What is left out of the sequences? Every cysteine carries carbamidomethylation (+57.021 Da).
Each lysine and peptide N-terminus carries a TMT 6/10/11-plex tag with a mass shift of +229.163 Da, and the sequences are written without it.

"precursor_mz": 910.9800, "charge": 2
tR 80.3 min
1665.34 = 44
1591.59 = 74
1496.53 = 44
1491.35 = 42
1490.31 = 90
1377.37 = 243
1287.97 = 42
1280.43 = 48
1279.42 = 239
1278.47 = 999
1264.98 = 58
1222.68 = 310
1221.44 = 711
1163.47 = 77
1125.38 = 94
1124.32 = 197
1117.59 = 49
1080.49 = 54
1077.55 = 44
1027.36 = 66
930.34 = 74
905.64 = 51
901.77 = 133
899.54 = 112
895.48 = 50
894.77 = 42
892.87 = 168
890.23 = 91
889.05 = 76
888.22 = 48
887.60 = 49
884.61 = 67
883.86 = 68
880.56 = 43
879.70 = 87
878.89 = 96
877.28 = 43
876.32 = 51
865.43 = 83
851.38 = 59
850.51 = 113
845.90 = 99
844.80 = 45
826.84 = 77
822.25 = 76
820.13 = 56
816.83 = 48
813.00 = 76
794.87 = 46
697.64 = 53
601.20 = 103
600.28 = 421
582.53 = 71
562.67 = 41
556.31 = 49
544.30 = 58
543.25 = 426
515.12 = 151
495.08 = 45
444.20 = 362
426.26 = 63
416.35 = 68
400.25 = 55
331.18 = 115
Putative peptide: TLVGPPPPSYTCFR (confidence 0.99)
Mass error: -2.2 ppm; Intensity explained: 58%; Species: Mus musculus; Observed mass: 1819.945 Da
Explained peaks:
1665.34 = 44 <n/a>
1591.59 = 74 <n/a>
1496.53 = 44 <n/a>
1491.35 = 42 <n/a>
1490.31 = 90 <n/a>
1377.37 = 243 <y12>
1287.97 = 42 <n/a>
1280.43 = 48 <n/a>
1279.42 = 239 <y11+i>
1278.47 = 999 <y11>
1264.98 = 58 <n/a>
1222.68 = 310 <n/a>
1221.44 = 711 <y10>
1163.47 = 77 <n/a>
1125.38 = 94 <y9+i>
1124.32 = 197 <y9>
1117.59 = 49 <n/a>
1080.49 = 54 <n/a>
1077.55 = 44 <n/a>
1027.36 = 66 <y8>
930.34 = 74 <y7>
905.64 = 51 <n/a>
901.77 = 133 <precursor-18(2+)>
899.54 = 112 <n/a>
895.48 = 50 <n/a>
894.77 = 42 <n/a>
892.87 = 168 <n/a>
890.23 = 91 <n/a>
889.05 = 76 <n/a>
888.22 = 48 <n/a>
887.60 = 49 <n/a>
884.61 = 67 <n/a>
883.86 = 68 <n/a>
880.56 = 43 <n/a>
879.70 = 87 <n/a>
878.89 = 96 <n/a>
877.28 = 43 <n/a>
876.32 = 51 <n/a>
865.43 = 83 <n/a>
851.38 = 59 <n/a>
850.51 = 113 <n/a>
845.90 = 99 <n/a>
844.80 = 45 <n/a>
826.84 = 77 <n/a>
822.25 = 76 <n/a>
820.13 = 56 <n/a>
816.83 = 48 <n/a>
813.00 = 76 <n/a>
794.87 = 46 <n/a>
697.64 = 53 <n/a>
601.20 = 103 <b4+i>
600.28 = 421 <b4>
582.53 = 71 <n/a>
562.67 = 41 <y9(2+)>
556.31 = 49 <n/a>
544.30 = 58 <b3+i>
543.25 = 426 <b3>
515.12 = 151 <a3>
495.08 = 45 <n/a>
444.20 = 362 <b2>
426.26 = 63 <b2-18>
416.35 = 68 <n/a>
400.25 = 55 <n/a>
331.18 = 115 <b1>

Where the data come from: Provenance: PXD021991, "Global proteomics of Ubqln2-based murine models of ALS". The study covers Homo sapiens and Mus musculus. Sample conditions: material: hippocampus; tmt channels: Ubqln2 knockout and wild type littermates mixed; method: TMT10-plex SPS-MS3, Orbitrap Fusion; fraction: 1. Peptides were produced with trypsin as the protease. Precursor fragmentation: CID. MS2 resolution: low (0.5 m/z tolerance).